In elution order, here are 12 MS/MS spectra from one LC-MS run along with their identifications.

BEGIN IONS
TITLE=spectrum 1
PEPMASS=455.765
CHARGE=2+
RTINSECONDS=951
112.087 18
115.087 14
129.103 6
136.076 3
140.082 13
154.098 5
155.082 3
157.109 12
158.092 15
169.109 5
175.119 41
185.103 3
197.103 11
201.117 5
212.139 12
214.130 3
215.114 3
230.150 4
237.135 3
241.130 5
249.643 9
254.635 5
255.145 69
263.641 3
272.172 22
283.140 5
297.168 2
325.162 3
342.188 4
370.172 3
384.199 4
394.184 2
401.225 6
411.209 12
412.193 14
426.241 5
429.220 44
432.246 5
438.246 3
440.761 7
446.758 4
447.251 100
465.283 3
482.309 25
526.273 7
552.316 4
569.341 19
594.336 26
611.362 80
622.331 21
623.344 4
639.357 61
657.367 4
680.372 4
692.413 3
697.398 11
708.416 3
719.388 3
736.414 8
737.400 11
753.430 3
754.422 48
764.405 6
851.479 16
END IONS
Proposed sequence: RGQSPLPR
Assignment confidence: 99%
Alternative assignments: none
Peak labels: 112.087 [imm. R-NH3]; 157.109 [y1-H2O]; 158.092 [y1-NH3]; 175.119 [y1]; 197.103 [b2-NH3]; 214.130 [b2]; 215.114 [b4²⁺]; 254.635 [b5-H2O²⁺]; 255.145 [y2-NH3]; 263.641 [b5²⁺]; 272.172 [y2]; 325.162 [b3-NH3]; 342.188 [b3]; 370.172 [int GQSP]; 401.225 [a4]; 411.209 [b4-H2O]; 412.193 [b4-NH3]; 429.220 [b4]; 446.758 [precursor-H2O²⁺]; 447.251 [precursor-NH3²⁺]; 465.283 [y4-NH3]; 482.309 [y4]; 526.273 [b5]; 552.316 [y5-NH3]; 569.341 [y5]; 611.362 [a6]; 622.331 [b6-NH3]; 639.357 [b6]; 680.372 [y6-NH3]; 697.398 [y6]; 708.416 [a7]; 719.388 [b7-NH3]; 736.414 [b7]; 737.400 [y7-NH3]; 754.422 [y7]

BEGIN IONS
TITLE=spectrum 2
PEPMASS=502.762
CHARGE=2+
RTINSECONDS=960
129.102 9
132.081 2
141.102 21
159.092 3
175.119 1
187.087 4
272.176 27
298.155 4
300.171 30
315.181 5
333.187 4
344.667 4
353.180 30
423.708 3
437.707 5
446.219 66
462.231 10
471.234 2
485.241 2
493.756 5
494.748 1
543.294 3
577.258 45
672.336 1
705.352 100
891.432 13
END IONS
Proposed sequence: IWKDETGR
Assignment confidence: 99%
Alternative assignments: none
Peak labels: 159.092 [imm. W]; 175.119 [y1]; 272.176 [a2]; 300.171 [b2]; 315.181 [y3-H2O]; 333.187 [y3]; 344.667 [y6-NH3²⁺]; 353.180 [y6²⁺]; 437.707 [y7-NH3²⁺]; 446.219 [y7²⁺]; 462.231 [y4]; 493.756 [precursor-H2O²⁺]; 543.294 [b4]; 577.258 [y5]; 672.336 [b5]; 705.352 [y6]; 891.432 [y7]

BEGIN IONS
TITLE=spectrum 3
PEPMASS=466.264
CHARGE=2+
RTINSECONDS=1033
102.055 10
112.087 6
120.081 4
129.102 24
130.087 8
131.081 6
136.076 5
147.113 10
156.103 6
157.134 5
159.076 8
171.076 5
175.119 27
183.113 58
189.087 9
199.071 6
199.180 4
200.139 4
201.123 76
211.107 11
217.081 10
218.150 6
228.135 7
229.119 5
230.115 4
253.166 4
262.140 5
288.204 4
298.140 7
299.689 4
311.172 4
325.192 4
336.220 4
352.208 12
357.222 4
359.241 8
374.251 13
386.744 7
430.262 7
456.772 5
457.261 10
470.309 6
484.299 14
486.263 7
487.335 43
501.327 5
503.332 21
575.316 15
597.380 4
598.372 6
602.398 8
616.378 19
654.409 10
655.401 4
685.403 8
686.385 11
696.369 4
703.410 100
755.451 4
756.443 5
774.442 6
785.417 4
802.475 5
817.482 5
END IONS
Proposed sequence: EVSELRAK
Assignment confidence: 99%
Alternative assignments: none
Peak labels: 102.055 [a1]; 112.087 [imm. R-NH3]; 129.102 [y1-H2O]; 130.087 [y1-NH3]; 147.113 [y1]; 189.087 [int SE-CO]; 199.071 [int SE-H2O]; 200.139 [y2-H2O]; 201.123 [a2]; 211.107 [b2-H2O]; 217.081 [int SE]; 218.150 [y2]; 229.119 [b2]; 298.140 [b3-H2O]; 299.689 [y5-H2O²⁺]; 352.208 [y6²⁺]; 357.222 [y3-NH3]; 374.251 [y3]; 457.261 [precursor-H2O²⁺]; 470.309 [y4-NH3]; 487.335 [y4]; 598.372 [y5-H2O]; 616.378 [y5]; 685.403 [y6-H2O]; 686.385 [y6-NH3]; 696.369 [b6-H2O]; 703.410 [y6]; 785.417 [b7]; 802.475 [y7]

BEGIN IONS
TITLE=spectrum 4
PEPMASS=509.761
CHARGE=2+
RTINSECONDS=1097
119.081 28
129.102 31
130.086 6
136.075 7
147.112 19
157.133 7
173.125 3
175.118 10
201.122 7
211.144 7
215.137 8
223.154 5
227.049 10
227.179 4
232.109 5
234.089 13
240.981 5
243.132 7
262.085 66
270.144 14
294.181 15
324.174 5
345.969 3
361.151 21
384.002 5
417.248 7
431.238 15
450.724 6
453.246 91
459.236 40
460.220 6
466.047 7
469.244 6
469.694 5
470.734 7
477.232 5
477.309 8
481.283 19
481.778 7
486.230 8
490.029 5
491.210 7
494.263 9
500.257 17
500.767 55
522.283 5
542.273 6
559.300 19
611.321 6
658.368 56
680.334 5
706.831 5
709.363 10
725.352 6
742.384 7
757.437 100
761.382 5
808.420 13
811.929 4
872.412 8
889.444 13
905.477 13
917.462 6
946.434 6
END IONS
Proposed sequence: TC(cam)VVQHFK
Assignment confidence: 99%
Alternative assignments: none
Peak labels: 129.102 [y1-H2O]; 130.086 [y1-NH3]; 147.112 [y1]; 234.089 [a2]; 262.085 [b2]; 294.181 [y2]; 361.151 [b3]; 431.238 [y3]; 450.724 [y7-NH3²⁺]; 459.236 [y7²⁺]; 460.220 [b4]; 542.273 [y4-NH3]; 559.300 [y4]; 658.368 [y5]; 725.352 [b6]; 757.437 [y6]; 872.412 [b7]; 917.462 [y7]

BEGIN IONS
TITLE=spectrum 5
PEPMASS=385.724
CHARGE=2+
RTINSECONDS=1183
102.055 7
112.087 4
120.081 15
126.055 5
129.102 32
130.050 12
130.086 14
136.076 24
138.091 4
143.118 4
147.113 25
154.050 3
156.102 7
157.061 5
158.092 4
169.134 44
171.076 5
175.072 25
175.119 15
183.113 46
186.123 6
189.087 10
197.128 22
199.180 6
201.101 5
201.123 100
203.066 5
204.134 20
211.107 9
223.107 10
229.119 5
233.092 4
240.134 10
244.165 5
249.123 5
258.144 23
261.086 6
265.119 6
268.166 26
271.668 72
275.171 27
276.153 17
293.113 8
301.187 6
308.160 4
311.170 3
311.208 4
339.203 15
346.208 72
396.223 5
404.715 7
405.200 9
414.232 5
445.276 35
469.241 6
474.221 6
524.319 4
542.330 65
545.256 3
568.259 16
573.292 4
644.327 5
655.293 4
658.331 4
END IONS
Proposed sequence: EVPVAAGK
Assignment confidence: 99%
Alternative assignments: none
Peak labels: 102.055 [a1]; 129.102 [y1-H2O]; 130.086 [y1-NH3]; 147.113 [y1]; 169.134 [int VP-CO]; 186.123 [y2-H2O]; 197.128 [int VP]; 201.123 [a2]; 204.134 [y2]; 211.107 [b2-H2O]; 229.119 [b2]; 258.144 [y3-NH3]; 268.166 [int PVA]; 271.668 [y6²⁺]; 275.171 [y3]; 308.160 [b3-H2O]; 339.203 [int PVAA]; 346.208 [y4]; 396.223 [int PVAAG]; 445.276 [y5]; 542.330 [y6]

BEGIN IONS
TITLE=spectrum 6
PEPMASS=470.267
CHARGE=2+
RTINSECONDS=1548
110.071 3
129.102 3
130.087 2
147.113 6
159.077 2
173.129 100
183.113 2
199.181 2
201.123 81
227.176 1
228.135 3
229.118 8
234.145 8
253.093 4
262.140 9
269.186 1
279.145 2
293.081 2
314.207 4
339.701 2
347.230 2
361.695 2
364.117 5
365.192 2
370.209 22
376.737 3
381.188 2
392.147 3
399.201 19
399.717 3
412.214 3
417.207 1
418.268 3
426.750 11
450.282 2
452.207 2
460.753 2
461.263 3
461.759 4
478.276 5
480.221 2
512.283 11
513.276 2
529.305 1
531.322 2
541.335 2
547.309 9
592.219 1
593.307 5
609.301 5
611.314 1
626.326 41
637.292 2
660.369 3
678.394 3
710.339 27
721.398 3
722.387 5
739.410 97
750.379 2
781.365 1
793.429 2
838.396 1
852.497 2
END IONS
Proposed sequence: SLLNIHDK
Assignment confidence: 99%
Alternative assignments: none
Peak labels: 110.071 [imm. H]; 129.102 [y1-H2O]; 130.087 [y1-NH3]; 147.113 [y1]; 173.129 [a2]; 183.113 [b2-H2O]; 199.181 [int LL-CO]; 201.123 [b2]; 227.176 [int LL]; 228.135 [int LN]; 253.093 [int HD]; 262.140 [y2]; 314.207 [b3]; 339.701 [b6²⁺]; 361.695 [y6-NH3²⁺]; 365.192 [int NIH]; 370.209 [y6²⁺]; 381.188 [y3-H2O]; 399.201 [y3]; 426.750 [y7²⁺]; 461.263 [precursor-H2O²⁺]; 461.759 [precursor-NH3²⁺]; 478.276 [int LNIH]; 480.221 [int NIHD]; 512.283 [y4]; 541.335 [b5]; 609.301 [y5-NH3]; 626.326 [y5]; 678.394 [b6]; 721.398 [y6-H2O]; 722.387 [y6-NH3]; 739.410 [y6]; 852.497 [y7]

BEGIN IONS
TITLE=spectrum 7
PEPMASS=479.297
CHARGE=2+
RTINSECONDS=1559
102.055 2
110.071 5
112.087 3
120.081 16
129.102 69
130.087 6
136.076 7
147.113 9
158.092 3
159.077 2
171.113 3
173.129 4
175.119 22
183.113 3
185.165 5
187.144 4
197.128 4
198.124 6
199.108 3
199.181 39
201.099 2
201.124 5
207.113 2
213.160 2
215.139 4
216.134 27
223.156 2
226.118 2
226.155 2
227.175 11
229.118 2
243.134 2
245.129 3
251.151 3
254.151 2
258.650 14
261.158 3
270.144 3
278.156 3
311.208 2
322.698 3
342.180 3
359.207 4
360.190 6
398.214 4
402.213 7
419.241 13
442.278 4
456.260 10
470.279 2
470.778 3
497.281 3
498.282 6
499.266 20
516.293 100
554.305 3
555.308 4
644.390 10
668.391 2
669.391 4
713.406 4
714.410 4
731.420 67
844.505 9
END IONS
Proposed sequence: LLSKPPFR
Assignment confidence: 99%
Alternative assignments: none
Peak labels: 112.087 [imm. R-NH3]; 120.081 [imm. F]; 158.092 [y1-NH3]; 173.129 [int LS-CO]; 175.119 [y1]; 183.113 [int LS-H2O]; 198.124 [int SK-H2O]; 199.181 [a2]; 201.124 [int LS]; 216.134 [int SK]; 226.155 [int KP]; 227.175 [b2]; 245.129 [int PF]; 258.650 [y4²⁺]; 322.698 [y5²⁺]; 342.180 [int PPF]; 402.213 [y3-NH3]; 419.241 [y3]; 470.279 [int KPPF]; 498.282 [y4-H2O]; 499.266 [y4-NH3]; 516.293 [y4]; 644.390 [y5]; 713.406 [y6-H2O]; 731.420 [y6]; 844.505 [y7]

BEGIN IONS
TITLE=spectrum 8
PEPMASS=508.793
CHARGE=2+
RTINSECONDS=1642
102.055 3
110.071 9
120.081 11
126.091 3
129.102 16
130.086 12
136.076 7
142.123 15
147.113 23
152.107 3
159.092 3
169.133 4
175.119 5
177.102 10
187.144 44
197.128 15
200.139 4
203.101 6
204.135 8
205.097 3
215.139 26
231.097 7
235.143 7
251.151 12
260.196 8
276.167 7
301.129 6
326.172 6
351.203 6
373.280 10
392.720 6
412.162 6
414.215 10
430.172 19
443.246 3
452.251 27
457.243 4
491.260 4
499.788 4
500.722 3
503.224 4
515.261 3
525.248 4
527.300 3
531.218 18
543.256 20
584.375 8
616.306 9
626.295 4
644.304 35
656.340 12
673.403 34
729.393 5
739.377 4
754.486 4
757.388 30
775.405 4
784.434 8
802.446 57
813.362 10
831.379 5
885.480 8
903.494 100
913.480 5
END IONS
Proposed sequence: ITEYHLLK
Assignment confidence: 99%
Alternative assignments: none
Peak labels: 102.055 [imm. E]; 110.071 [imm. H]; 129.102 [y1-H2O]; 130.086 [y1-NH3]; 136.076 [imm. Y]; 147.113 [y1]; 187.144 [a2]; 197.128 [b2-H2O]; 203.101 [int TE-CO]; 215.139 [b2]; 231.097 [int TE]; 251.151 [int HL]; 260.196 [y2]; 301.129 [int YH]; 326.172 [b3-H2O]; 373.280 [y3]; 392.720 [y6-H2O²⁺]; 412.162 [int EYH-H2O]; 414.215 [int YHL]; 430.172 [int EYH]; 443.246 [y7-H2O²⁺]; 452.251 [y7²⁺]; 499.788 [precursor-H2O²⁺]; 527.300 [int YHLL]; 531.218 [int TEYH]; 543.256 [int EYHL]; 616.306 [a5]; 626.295 [b5-H2O]; 644.304 [b5]; 673.403 [y5]; 729.393 [a6]; 739.377 [b6-H2O]; 757.388 [b6]; 784.434 [y6-H2O]; 802.446 [y6]; 885.480 [y7-H2O]; 903.494 [y7]

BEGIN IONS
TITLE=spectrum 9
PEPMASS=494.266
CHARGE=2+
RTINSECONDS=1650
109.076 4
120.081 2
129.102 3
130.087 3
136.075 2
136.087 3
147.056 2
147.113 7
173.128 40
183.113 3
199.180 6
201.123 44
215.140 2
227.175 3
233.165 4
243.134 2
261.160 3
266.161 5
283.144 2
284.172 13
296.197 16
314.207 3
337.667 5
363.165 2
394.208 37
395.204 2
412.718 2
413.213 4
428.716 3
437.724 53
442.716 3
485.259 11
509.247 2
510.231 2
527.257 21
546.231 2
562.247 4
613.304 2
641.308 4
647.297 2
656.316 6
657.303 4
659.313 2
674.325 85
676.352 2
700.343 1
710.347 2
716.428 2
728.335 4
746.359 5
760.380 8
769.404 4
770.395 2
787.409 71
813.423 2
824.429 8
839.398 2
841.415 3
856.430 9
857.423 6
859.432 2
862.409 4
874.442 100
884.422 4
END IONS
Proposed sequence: ISIFNEHK
Assignment confidence: 99%
Alternative assignments: none
Peak labels: 120.081 [imm. F]; 129.102 [y1-H2O]; 130.087 [y1-NH3]; 147.113 [y1]; 173.128 [a2]; 183.113 [b2-H2O]; 201.123 [b2]; 233.165 [int IF-CO]; 261.160 [int IF]; 266.161 [y2-H2O]; 284.172 [y2]; 296.197 [b3-H2O]; 314.207 [b3]; 337.667 [y5²⁺]; 394.208 [y6²⁺]; 395.204 [y3-H2O]; 413.213 [y3]; 428.716 [y7-H2O²⁺]; 437.724 [y7²⁺]; 485.259 [precursor-H2O²⁺]; 509.247 [y4-H2O]; 510.231 [y4-NH3]; 527.257 [y4]; 656.316 [y5-H2O]; 657.303 [y5-NH3]; 674.325 [y5]; 769.404 [y6-H2O]; 787.409 [y6]; 813.423 [a7]; 841.415 [b7]; 856.430 [y7-H2O]; 857.423 [y7-NH3]; 874.442 [y7]

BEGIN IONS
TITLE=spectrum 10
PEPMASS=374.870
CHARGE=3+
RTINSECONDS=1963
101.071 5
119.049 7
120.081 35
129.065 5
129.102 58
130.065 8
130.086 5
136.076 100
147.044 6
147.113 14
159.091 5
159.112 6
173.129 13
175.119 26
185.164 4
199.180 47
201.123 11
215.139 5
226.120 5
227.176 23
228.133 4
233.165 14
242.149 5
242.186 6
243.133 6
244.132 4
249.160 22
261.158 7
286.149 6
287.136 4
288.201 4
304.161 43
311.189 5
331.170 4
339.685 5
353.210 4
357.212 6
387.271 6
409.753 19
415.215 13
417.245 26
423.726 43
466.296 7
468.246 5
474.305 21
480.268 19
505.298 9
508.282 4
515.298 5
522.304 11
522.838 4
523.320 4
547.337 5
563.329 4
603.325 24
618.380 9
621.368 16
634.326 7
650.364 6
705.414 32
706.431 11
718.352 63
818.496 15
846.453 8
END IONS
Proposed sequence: YIKDWLER
Assignment confidence: 99%
Alternative assignments: none
Peak labels: 136.076 [imm. Y]; 159.091 [imm. W]; 175.119 [y1]; 215.139 [int LE-CO]; 242.186 [int IK]; 243.133 [int LE]; 249.160 [a2]; 286.149 [y2-H2O]; 287.136 [y2-NH3]; 304.161 [y2]; 357.212 [int IKD]; 415.215 [y6-NH3²⁺]; 417.245 [y3]; 423.726 [y6²⁺]; 480.268 [y7²⁺]; 603.325 [y4]; 718.352 [y5]; 846.453 [y6]

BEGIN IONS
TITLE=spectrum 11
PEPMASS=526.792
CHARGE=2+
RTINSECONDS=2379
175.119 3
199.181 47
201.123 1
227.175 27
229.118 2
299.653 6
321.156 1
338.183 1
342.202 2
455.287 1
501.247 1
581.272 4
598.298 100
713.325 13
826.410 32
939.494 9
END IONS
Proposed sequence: ILLDPYYR
Assignment confidence: 99%
Alternative assignments: none
Peak labels: 175.119 [y1]; 199.181 [a2]; 201.123 [int LD-CO]; 227.175 [b2]; 229.118 [int LD]; 299.653 [y4²⁺]; 321.156 [y2-NH3]; 338.183 [y2]; 342.202 [int LLD]; 455.287 [b4]; 501.247 [y3]; 581.272 [y4-NH3]; 598.298 [y4]; 713.325 [y5]; 826.410 [y6]; 939.494 [y7]

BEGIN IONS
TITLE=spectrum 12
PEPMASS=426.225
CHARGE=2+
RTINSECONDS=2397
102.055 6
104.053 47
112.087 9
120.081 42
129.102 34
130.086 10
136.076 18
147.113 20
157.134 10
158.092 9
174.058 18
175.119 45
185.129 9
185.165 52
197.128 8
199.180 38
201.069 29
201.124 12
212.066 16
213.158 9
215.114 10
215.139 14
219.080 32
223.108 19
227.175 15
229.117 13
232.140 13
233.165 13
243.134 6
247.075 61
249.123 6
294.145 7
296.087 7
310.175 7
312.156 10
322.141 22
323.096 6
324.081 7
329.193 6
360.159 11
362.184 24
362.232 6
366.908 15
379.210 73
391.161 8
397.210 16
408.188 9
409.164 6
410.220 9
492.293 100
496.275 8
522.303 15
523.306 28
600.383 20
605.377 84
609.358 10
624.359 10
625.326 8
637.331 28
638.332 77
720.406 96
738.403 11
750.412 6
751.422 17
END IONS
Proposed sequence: MDIIFGR
Assignment confidence: 99%
Alternative assignments: none
Peak labels: 104.053 [imm. M]; 112.087 [imm. R-NH3]; 120.081 [imm. F]; 158.092 [y1-NH3]; 175.119 [y1]; 199.180 [int II-CO]; 201.124 [int DI-CO]; 215.114 [y2-NH3]; 219.080 [a2]; 227.175 [int II]; 229.117 [int DI]; 232.140 [y2]; 247.075 [b2]; 360.159 [b3]; 362.184 [y3-NH3]; 379.210 [y3]; 492.293 [y4]; 605.377 [y5]; 720.406 [y6]

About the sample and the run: Experimental condition: run type: standard. The spectra were recorded with HCD fragmentation. Origin: chemical peptide synthesis.